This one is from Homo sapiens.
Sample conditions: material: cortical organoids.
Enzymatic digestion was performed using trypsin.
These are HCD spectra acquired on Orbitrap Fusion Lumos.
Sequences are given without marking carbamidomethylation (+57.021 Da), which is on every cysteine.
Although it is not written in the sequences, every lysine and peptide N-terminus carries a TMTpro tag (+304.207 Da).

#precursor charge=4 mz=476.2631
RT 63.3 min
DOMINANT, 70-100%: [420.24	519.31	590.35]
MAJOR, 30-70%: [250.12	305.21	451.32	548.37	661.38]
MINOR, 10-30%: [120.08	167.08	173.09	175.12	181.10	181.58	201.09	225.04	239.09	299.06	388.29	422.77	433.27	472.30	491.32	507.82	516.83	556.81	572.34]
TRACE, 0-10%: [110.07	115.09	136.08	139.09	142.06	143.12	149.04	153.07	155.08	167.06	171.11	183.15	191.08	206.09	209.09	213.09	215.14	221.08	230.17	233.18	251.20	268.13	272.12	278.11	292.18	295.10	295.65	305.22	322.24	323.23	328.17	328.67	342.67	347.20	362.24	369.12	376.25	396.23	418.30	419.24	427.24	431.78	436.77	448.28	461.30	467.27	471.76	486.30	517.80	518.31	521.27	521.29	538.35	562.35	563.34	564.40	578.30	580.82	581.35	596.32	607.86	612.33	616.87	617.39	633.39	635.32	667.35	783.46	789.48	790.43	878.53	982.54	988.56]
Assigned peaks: 451.32 is y1 +K | 548.37 is y2 +P | 471.76 is y5^2+ +ARS(+79.97) | 521.29 is y6^2+ +V | 556.81 is y7^2+ +A | 420.24 is b1 +D | 519.31 is b2 +V | 590.35 is b3 +A | 661.38 is b4 +A | 790.43 is b5 +E | 617.39 is y3-H3PO4 | 422.77 is y5-H3PO4^2+ | 472.30 is y6-H3PO4^2+ | 507.82 is y7-H3PO4^2+ | 612.33 is y8-H2O^2+ | 607.86 is y9-H3PO4^2+ | 491.32 is a2 | 562.35 is a3 | 633.39 is a4 | 143.12 is int. VA-CO | 171.11 is int. VA | 173.09 is int. AE-CO | 201.09 is int. AE | 272.12 is int. AAE | 305.21 is intact tag
Candidate: DVAAEAVARS(+79.97)PK
Estimated confidence: 0.99
PTMs: phosphorylation on S10; Backbone bonds with an ion: 9 of 11; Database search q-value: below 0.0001; Protein match: Protein O-mannosyl-transferase 2 (POMT2, Q9UKY4); Location: 32-43; Order not fixed by the main ion series: A8-S10